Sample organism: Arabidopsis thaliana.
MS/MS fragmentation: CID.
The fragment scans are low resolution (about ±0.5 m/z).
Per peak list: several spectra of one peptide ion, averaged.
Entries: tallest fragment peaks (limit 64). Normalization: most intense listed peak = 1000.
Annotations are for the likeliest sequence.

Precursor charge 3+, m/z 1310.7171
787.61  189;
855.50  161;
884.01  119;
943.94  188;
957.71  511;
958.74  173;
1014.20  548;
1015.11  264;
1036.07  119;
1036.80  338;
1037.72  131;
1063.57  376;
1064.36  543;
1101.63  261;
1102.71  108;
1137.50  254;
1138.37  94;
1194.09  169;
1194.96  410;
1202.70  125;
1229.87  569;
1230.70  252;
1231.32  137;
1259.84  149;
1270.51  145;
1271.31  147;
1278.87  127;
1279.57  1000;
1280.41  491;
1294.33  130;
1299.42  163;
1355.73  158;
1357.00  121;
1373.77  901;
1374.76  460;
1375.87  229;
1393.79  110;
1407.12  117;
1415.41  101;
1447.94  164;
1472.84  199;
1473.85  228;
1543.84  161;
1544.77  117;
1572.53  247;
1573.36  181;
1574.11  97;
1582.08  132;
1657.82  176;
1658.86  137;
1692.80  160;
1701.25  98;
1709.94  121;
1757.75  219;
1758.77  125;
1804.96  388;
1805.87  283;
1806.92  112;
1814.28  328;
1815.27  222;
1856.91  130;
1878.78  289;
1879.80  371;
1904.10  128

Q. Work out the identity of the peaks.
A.
mz,ion
787.61,y7
855.50,b10^2
884.01,b11^2
957.71,y9 or b12^2
1014.20,b13^2
1036.80,b4
1037.72,b4 iso1
1063.57,b14^2
1101.63,y11
1102.71,y11 iso1
1194.09,b16^2
1202.70,y12
1229.87,b17^2
1259.84,y13
1279.57,b18^2
1355.73,y15-H2O or b21-H2O^2
1373.77,y15
1374.76,y15 iso1
1393.79,b7-H2O
1415.41,b22^2
1447.94,y29^2
1472.84,y16
1473.85,y16 iso1
1543.84,y17
1544.77,y17 iso1
1572.53,b26^2
1657.82,y18
1658.86,y18 iso1
1701.25,b29^2
1709.94,b10
1757.75,b30^2
1804.96,y19
1805.87,y19 iso1
1814.28,b31^2
1878.78,b32^2
1904.10,y20

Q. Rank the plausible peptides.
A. [+304.2054]-K[+304.2054]LADNC[+57.0215]TGLQGFLVFNAVGGGTGSGLGSLLLER [near certain]

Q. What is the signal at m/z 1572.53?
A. The peak at m/z 1572.53 is the ion b26^2, which here means the first 26 residues (KLADNCTGLQGFLVFNAVGGGTGSGL), charge 2+.